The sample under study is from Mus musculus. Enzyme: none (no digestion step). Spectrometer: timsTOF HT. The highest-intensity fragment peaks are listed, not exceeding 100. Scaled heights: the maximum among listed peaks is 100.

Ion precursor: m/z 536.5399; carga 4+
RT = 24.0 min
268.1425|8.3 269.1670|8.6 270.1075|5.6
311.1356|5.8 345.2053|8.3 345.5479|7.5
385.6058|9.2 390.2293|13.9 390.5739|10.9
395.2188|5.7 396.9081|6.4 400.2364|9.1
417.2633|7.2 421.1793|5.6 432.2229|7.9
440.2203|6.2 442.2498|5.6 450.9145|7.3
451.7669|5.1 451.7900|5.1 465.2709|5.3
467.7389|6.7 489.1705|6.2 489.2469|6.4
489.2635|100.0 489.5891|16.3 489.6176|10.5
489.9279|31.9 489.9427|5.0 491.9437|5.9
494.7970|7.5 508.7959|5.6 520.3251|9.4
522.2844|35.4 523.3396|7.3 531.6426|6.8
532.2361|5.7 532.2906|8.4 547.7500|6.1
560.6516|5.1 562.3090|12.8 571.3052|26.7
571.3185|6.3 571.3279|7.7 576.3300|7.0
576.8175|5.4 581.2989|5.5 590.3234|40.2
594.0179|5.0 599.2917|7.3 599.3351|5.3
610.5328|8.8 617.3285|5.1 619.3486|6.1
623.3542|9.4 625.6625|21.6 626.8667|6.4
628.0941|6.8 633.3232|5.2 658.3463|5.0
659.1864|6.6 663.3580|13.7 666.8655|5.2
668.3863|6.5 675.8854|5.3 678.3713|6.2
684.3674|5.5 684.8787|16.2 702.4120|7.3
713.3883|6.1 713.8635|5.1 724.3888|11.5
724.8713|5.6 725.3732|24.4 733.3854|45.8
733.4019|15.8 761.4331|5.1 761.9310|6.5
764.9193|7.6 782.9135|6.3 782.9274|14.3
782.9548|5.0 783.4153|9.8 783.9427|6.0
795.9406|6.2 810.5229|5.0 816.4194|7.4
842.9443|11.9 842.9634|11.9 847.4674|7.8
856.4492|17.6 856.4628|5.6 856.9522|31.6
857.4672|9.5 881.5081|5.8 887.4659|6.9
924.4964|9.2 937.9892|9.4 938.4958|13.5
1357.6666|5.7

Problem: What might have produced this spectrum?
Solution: LRRPPGREAYPGDVFYLH
Confidence: 98%

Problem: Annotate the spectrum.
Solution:
270.1075: PGD internal
345.2053: b9+++
417.2633: b7++
432.2229: y3+
450.9145: b12+++
489.2635: b13+++
508.7959: b9-NH3++
522.2844: b14+++
523.3396: b4+
571.3052: b15+++
590.3234: b10-NH3++
625.6625: b16+++
663.3580: b17+++
666.8655: b12-H2O++
675.8854: b12++
678.3713: y5+
724.3888: b13-H2O++
724.8713: b13-NH3++
733.3854: b13++
782.9274: b14++
856.4492: b15++
856.9522: b15++ iso1
937.9892: b16++
938.4958: b16++ iso1

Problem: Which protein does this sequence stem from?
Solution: ATP synthase F(1) complex subunit alpha, mitochondrial (Atp5f1a, Q03265), residues 328 to 345.